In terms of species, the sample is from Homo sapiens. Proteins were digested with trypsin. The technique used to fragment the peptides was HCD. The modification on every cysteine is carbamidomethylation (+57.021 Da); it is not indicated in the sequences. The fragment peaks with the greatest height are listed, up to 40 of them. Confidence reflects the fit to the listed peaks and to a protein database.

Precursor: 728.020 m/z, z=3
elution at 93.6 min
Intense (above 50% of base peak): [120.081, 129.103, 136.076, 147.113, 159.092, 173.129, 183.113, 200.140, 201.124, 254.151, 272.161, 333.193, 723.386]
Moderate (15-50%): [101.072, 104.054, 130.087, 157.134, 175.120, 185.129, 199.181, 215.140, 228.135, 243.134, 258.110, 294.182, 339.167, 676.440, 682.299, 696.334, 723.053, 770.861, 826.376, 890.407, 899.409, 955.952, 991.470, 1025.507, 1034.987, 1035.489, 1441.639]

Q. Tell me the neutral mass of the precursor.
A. 2181.038 Da [(m/z − 1.00728) × 3].

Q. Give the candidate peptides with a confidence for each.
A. ISALEQVDDWSNKFSEWK - 0.99

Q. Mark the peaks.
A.
- y1 +K, 147.113
- y2 +W, 333.193
- y5 +FSE, 696.334
- y8 +SNK, 1025.507
- y11 +DDW, 1441.639
- y12^2+ +V, 770.861
- y14^2+ +EQ, 899.409
- y15^2+ +L, 955.952
- y16^2+ +A, 991.470
- y17^2+ +S, 1034.987
- b2 +IS, 201.124
- b3 +A, 272.161
- y1-H2O, 129.103
- y1-NH3, 130.087
- y13-NH3^2+, 826.376
- y14-H2O^2+, 890.407
- b2-H2O, 183.113
- b3-H2O, 254.151
- a2, 173.129
- int. AL-CO, 157.134
- int. AL, 185.129
- int. QV-CO, 200.140
- int. LE-CO, 215.140
- int. QV, 228.135
- int. LE, 243.134
- int. EQ, 258.110
- immonium Q, 101.072
- immonium F, 120.081
- immonium W, 159.092
- y17^2+ isotope, 1035.489

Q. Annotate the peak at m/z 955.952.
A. For m/z 955.952, the assignment is y15^2+: the last 15 residues (LEQVDDWSNKFSEWK), charge 2+.

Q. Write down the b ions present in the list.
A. b2 and b3.

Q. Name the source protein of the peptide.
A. Golgin subfamily A member 4 (GOLGA4, Q13439), residues 1429 to 1446.

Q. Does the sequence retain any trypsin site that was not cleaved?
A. Count: 1. Location: after K13.